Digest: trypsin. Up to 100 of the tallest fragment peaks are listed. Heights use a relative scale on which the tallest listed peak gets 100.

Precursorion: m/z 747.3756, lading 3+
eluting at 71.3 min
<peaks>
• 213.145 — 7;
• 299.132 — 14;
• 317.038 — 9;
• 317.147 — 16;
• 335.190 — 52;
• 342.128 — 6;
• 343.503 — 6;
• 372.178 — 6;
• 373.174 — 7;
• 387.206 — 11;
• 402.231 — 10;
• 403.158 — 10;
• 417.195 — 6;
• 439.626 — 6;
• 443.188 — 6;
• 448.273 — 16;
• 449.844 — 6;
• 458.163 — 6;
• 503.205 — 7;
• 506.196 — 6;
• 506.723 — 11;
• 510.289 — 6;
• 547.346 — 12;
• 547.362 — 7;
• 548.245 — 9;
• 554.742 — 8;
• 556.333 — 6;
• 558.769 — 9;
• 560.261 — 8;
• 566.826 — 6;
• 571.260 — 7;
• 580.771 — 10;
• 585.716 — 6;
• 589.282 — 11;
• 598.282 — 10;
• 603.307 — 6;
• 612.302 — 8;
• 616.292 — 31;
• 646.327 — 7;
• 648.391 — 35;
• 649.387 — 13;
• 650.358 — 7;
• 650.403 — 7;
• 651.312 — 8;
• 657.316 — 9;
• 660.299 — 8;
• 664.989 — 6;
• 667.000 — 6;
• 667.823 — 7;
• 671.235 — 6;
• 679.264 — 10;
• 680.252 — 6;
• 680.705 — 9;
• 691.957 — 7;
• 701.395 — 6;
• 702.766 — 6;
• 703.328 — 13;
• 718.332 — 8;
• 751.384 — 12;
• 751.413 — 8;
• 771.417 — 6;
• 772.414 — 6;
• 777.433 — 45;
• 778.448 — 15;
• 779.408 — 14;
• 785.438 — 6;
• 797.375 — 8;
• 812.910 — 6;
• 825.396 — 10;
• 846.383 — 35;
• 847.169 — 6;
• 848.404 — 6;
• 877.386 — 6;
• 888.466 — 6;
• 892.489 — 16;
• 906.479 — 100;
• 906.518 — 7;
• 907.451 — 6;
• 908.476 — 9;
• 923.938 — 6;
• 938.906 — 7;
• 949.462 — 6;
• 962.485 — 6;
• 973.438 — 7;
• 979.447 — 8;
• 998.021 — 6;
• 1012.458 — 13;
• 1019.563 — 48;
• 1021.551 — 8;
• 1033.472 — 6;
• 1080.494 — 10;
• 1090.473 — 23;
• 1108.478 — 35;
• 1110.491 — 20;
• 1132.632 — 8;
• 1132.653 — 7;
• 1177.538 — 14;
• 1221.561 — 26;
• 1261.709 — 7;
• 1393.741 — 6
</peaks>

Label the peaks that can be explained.
906.479,y8
335.190,y3
1019.563,y9
777.433,y7
1108.478,b10
648.391,y6
616.292,b6
1221.561,b11
1090.473,b10-H2O
448.273,y4
317.147,b3
299.132,b3-H2O
703.328,b7
547.346,y5
598.282,b6-H2O
979.447,b9
1261.709,y11
1132.653,y10
812.910,y14++
510.289,y9++
566.826,y10++
372.178,int. EEI
962.485,y17++
888.466,y8-H2O

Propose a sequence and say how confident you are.
TSQIGESFEEILEETVISTK
Certainty: confident

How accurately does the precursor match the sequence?
Computed m/z 747.3775, giving -2.6 ppm error.